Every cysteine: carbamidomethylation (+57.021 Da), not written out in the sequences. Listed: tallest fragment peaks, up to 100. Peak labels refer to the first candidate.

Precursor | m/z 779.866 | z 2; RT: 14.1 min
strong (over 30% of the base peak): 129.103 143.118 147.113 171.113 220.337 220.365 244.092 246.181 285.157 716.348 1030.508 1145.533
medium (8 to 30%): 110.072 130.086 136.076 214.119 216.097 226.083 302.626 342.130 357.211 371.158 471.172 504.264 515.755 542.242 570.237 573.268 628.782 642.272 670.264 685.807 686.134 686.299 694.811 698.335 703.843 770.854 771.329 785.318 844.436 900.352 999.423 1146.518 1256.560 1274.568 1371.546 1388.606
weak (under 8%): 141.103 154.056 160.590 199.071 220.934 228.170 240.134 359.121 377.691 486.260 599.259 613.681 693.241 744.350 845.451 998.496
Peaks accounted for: {"129.103": "y1-18", "130.086": "y1-17", "143.118": "a2", "147.113": "y1", "171.113": "b2", "214.119": "internal-VN", "216.097": "internal-NE-28", "226.083": "internal-NE-18", "228.170": "y2-18", "244.092": "internal-NE", "246.181": "y2", "285.157": "b3", "342.130": "internal-PDE", "357.211": "y3-18", "359.121": "internal-NEN[Deamidated]", "471.172": "internal-PDEE", "486.260": "y4-18", "504.264": "y4", "515.755": "y9^2", "570.237": "internal-PDEEV", "573.268": "y10^2", "628.782": "y11-18^2", "685.807": "y12-18^2", "686.299": "y12-17^2", "694.811": "y12^2", "698.335": "y6-18", "716.348": "y6", "744.350": "y13^2", "770.854": "prec-18^2", "844.436": "y7", "1030.508": "y9", "1145.533": "y10", "1256.560": "y11-18", "1274.568": "y11", "1388.606": "y12"}
Interpretation: AVNEN[Deamidated]GEKPDEEVK (99%)
PTMs: deamidation on N5
Molecular formula: C64H103N17O28
Monoisotopic mass: 1557.7158 Da
Share of listed intensity explained: 72%
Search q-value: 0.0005
From protein: DNA/RNA-binding protein ALBA4 (ALBA4, A0A5K1K8Y8)
Position in protein: 185-198
Species: Plasmodium falciparum
Measured neutral mass: 1557.717 Da
Residues the ladder does not order: G6-E7, P9-D10

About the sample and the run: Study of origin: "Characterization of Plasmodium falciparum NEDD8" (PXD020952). Sample origin: Plasmodium falciparum D10. Sample details: strain: D10; material: asexual erythrocytic stage parasites (saponin-isolated); treatment: anti-HA immunoprecipitation; medium: RPMI1640-albumax in human erythrocytes; time: asynchronous culture; extract: anti-HA immunoprecipitate, in-gel trypsin digest. Proteolysis was carried out with trypsin. How were the spectra acquired? On Q Exactive HF, using HCD.